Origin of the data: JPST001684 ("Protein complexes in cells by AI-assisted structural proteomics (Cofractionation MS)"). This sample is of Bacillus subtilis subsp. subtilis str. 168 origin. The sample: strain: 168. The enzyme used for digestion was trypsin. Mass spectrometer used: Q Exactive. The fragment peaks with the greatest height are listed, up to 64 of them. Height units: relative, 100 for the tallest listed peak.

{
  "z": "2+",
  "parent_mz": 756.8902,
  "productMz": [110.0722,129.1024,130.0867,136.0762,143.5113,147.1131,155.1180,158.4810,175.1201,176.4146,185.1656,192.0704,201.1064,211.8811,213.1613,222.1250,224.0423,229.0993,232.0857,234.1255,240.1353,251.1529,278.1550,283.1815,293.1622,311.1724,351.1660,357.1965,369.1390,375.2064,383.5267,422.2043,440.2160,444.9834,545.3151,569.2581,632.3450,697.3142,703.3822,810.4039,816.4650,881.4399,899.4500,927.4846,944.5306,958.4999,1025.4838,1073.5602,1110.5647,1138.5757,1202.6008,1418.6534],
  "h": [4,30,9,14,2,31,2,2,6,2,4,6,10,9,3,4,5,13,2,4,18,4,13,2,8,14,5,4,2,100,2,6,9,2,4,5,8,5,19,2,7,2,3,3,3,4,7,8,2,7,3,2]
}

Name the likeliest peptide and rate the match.
[Gln->pyro-Glu]-QKAEEQIASGIPMK 0.99

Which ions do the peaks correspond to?
147.1131 [y1] | 278.1550 [y2] | 375.2064 [y3] | 545.3151 [y5] | 632.3450 [y6] | 703.3822 [y7] | 816.4650 [y8] | 944.5306 [y9] | 1073.5602 [y10] | 1202.6008 [y11] | 240.1353 [b2] | 311.1724 [b3] | 440.2160 [b4] | 569.2581 [b5] | 697.3142 [b6] | 810.4039 [b7] | 881.4399 [b8] | 1025.4838 [b10] | 1138.5757 [b11] | 129.1024 [y1-H2O] | 130.0867 [y1-NH3] | 357.1965 [y3-H2O] | 927.4846 [y9-NH3] | 222.1250 [b2-H2O] | 293.1622 [b3-H2O] | 422.2043 [b4-H2O] | 283.1815 [a3] | 201.1064 [internal-PM-CO] | 229.0993 [internal-PM]

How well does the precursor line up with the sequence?
Since the calculated m/z is 756.8900, the error works out to +0.3 ppm.

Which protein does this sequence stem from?
NADPH-dependent reductase BacG (bacG, P39644), residues 208 to 221.

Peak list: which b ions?
b2, b3, b4, b5, b6, b7, b8, b10 and b11.

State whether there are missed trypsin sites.
Missed cleavages: 1; C-terminal to K2.